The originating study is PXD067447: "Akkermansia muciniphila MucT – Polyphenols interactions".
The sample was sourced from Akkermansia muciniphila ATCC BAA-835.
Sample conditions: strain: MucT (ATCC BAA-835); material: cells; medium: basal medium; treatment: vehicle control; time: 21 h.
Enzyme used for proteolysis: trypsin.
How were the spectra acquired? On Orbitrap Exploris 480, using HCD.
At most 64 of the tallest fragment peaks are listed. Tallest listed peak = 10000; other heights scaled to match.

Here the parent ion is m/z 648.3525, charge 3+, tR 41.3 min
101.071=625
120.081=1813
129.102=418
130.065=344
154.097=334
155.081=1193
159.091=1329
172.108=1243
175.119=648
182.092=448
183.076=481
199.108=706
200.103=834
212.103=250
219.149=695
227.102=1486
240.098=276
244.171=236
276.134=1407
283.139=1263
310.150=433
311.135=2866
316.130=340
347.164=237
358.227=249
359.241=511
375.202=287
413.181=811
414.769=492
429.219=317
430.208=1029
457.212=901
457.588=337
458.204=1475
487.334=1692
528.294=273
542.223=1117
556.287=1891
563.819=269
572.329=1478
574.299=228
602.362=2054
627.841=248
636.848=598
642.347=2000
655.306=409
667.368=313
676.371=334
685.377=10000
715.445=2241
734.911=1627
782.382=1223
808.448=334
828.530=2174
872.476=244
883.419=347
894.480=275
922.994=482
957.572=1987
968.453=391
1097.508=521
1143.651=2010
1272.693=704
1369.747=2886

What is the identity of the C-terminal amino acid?
R, that is, arginine.

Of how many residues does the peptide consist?
It contains 17 residues.

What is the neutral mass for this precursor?
It is 1942.036 Da, since (m/z − 1.00728) × 3 gives that value.

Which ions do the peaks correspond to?
175.119 is y1 +R, 359.241 is y3 +AI, 487.334 is y4 +K, 244.171 is y4++, 602.362 is y5 +D, 715.445 is y6 +L, 358.227 is y6++, 828.530 is y7 +L, 414.769 is y7++, 957.572 is y8 +E, 1143.651 is y9 +W, 572.329 is y9++, 1272.693 is y10 +E, 636.848 is y10++, 1369.747 is y11 +P, 685.377 is y11++, 734.911 is y12++ +V, 808.448 is y13++ +F, 872.476 is y15++ +GA, 200.103 is b2 +QA, 574.299 is b6, 563.819 is y9-NH3++, 627.841 is y10-H2O++, 676.371 is y11-H2O++, 182.092 is b2-H2O, 183.076 is b2-NH3, 240.098 is b3-NH3, 310.150 is b4-H2O, 311.135 is b4-NH3, 458.204 is b5-NH3, 556.287 is b6-H2O, 782.382 is b8-H2O, 968.453 is b9-H2O, 1097.508 is b10-H2O, 101.071 is a1, 172.108 is a2, 642.347 is precursor-H2O+++, 199.108 is internal PE-CO, 227.102 is internal PE, 276.134 is internal GAF, 316.130 is internal EW, 375.202 is internal GAFV, 413.181 is internal PEW, 542.223 is internal PEWE, 655.306 is internal PEWEL, 120.081 is imm(F), 159.091 is imm(W)

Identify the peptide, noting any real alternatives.
QAGAFVPEWELLDKAIR (confidence 99%)

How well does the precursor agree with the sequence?
By calculation the m/z is 648.3510, which means an error of +2.3 ppm.

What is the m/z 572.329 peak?
m/z 572.329 is assigned as y9++, that is, the last 9 residues (WELLDKAIR), charge 2+.

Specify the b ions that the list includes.
b2 and b6.

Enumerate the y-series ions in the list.
y1, y3, y4, y5, y6, y7, y8, y9, y10, y11, y12, y13 and y15.